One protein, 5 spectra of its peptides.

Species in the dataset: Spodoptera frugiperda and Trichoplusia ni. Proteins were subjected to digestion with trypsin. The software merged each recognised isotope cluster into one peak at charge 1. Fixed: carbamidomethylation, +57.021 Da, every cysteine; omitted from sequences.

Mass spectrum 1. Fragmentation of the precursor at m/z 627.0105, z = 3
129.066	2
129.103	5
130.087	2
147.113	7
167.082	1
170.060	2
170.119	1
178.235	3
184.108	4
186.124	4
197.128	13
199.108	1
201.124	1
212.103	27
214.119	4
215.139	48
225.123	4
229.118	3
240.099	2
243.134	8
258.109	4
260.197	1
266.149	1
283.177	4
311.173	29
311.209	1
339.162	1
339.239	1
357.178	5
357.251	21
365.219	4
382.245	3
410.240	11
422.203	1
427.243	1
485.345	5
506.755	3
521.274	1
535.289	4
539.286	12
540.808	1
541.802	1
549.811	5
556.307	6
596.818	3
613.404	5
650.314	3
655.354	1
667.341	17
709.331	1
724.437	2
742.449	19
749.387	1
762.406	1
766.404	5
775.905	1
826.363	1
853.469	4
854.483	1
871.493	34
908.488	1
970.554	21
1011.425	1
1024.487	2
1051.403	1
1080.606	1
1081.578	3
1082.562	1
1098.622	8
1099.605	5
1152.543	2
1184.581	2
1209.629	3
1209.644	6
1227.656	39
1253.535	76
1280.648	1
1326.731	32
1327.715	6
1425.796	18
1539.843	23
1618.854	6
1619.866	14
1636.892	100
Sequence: ELPNVVEQVEEQKPLK - firm, 99%
Annotation: y1-H2O = 129.103, y1-NH3 = 130.087, y1 = 147.113, int(PN-CO) = 184.108, int(NV-CO) = 186.124, int(VE-CO) = 201.124, int(PN) = 212.103, int(NV) = 214.119, a2 = 215.139, b2-H2O = 225.123, int(VE) = 229.118, int(EQ-H2O) = 240.099, b2 = 243.134, int(EQ) = 258.109, y2 = 260.197, int(PNV) = 311.173, y3-H2O = 339.239, int(VEQ) = 357.178, y3 = 357.251, int(PNVV) = 410.240, y7-H2O 2+ = 427.243, y4 = 485.345, b5-H2O = 535.289, int(PNVVE) = 539.286, y9-H2O 2+ = 540.808, y9 2+ = 549.811, y5 = 613.404, y11-NH3 2+ = 655.354, int(PNVVEQ) = 667.341, y6-H2O = 724.437, y6 = 742.449, y7-H2O = 853.469, y7 = 871.493, y8 = 970.554, y9-H2O = 1080.606, y9-NH3 = 1081.578, y9 = 1098.622, y10-H2O = 1209.644, y10 = 1227.656, y11 = 1326.731, y12 = 1425.796, y13 = 1539.843, y14-NH3 = 1619.866, y14 = 1636.892

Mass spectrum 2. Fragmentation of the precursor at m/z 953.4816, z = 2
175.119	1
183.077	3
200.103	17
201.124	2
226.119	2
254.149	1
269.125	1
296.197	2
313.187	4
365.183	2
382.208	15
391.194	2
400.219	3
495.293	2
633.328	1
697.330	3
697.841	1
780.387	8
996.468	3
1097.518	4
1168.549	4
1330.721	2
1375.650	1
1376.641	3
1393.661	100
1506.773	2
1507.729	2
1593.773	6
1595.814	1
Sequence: AQISIPQATTDFIESER - firm, 99%
Annotation: y1 = 175.119, b2-NH3 = 183.077, b2 = 200.103, int(IS) = 201.124, int(PQ) = 226.119, b3 = 313.187, b4-H2O = 382.208, y3 = 391.194, b4 = 400.219, b5-H2O = 495.293, y5 = 633.328, y12 2+ = 697.330, y6 = 780.387, y8 = 996.468, y9 = 1097.518, y10 = 1168.549, y12-H2O = 1375.650, y12-NH3 = 1376.641, y12 = 1393.661, y14 = 1593.773

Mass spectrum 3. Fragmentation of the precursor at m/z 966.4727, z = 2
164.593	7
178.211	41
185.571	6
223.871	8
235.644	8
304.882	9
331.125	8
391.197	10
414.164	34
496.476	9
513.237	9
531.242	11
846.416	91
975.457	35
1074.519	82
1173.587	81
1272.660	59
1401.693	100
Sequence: TDNTVEVVVEPCVVSER - firm, 99%
Annotation: b3 = 331.125, y3 = 391.197, b4-H2O = 414.164, b5-H2O = 513.237, b5 = 531.242, y7 = 846.416, y8 = 975.457, y9 = 1074.519, y10 = 1173.587, y11 = 1272.660, y12 = 1401.693

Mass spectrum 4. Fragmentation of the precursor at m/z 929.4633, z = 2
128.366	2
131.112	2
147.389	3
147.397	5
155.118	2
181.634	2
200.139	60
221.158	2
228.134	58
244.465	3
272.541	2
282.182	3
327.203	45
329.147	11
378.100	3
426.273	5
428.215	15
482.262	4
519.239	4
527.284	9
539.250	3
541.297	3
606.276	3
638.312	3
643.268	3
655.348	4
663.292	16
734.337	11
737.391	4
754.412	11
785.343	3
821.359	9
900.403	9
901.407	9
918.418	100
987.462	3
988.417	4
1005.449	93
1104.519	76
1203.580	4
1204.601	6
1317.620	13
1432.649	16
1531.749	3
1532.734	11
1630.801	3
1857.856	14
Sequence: NIVVDNVVSPSAGSNEEK - firm, 99%
Annotation: a2 = 200.139, b2 = 228.134, b3 = 327.203, int(VDN) = 329.147, b4 = 426.273, int(VVDN) = 428.215, y4 = 519.239, b5 = 541.297, y5 = 606.276, b6-NH3 = 638.312, b6 = 655.348, y6 = 663.292, y7 = 734.337, b7-NH3 = 737.391, b7 = 754.412, y8 = 821.359, y9-H2O = 900.403, y9-NH3 = 901.407, y9 = 918.418, y10-NH3 = 988.417, y10 = 1005.449, y11 = 1104.519, y12 = 1203.580, y13 = 1317.620, y14 = 1432.649, y15 = 1531.749, y16 = 1630.801

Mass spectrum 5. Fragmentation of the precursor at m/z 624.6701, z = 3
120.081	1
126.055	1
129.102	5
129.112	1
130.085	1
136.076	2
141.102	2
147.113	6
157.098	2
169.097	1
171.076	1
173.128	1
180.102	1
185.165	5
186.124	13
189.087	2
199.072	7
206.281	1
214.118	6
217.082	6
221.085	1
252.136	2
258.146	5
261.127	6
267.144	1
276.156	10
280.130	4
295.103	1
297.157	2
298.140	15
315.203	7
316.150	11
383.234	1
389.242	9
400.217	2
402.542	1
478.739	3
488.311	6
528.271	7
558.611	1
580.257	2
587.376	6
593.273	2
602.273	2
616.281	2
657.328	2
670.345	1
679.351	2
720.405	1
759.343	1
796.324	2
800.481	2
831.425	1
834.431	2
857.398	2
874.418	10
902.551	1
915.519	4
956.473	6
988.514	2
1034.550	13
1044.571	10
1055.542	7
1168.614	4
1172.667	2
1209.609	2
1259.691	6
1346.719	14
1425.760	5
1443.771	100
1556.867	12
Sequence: ESVLPSSKEDNVVVIEK - firm, 99%
Annotation: y1-H2O = 129.102, y1-NH3 = 130.085, y1 = 147.113, int(NV-CO) = 186.124, a2 = 189.087, b2-H2O = 199.072, int(NV) = 214.118, b2 = 217.082, y2-H2O = 258.146, y2 = 276.156, b3-H2O = 298.140, b3 = 316.150, y3 = 389.242, int(PSSK) = 400.217, y4 = 488.311, y5 = 587.376, y7 = 800.481, y8 = 915.519, y9 = 1044.571, y10 = 1172.667, y11 = 1259.691, y12 = 1346.719, y13-H2O = 1425.760, y13 = 1443.771, y14 = 1556.867

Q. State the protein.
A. Nesprin-1-like isoform X1 (LOC113497210, A0A7E5VVT2, Trichoplusia ni).